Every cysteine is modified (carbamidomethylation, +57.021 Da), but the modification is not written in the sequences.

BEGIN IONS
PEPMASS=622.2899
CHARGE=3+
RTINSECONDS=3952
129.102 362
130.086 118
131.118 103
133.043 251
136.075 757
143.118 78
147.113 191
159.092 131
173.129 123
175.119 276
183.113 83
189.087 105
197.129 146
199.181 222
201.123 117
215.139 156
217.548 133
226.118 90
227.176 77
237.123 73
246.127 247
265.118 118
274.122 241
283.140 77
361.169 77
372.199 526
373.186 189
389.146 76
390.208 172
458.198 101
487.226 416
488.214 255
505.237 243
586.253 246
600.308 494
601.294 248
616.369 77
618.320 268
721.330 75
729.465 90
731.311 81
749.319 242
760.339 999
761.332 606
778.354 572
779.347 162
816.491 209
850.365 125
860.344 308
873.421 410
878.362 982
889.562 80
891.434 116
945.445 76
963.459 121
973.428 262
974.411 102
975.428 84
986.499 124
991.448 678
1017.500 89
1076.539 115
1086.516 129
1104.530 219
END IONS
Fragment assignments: -
Sequence: unidentified

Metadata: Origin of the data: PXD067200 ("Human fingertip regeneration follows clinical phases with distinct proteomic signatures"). organism=Homo sapiens. Experimental condition: material: wound fluid; clinical group: fingertip amputation wound; treatment: silicone finger cap. Proteins were subjected to digestion with trypsin. Data acquired on Q Exactive HF.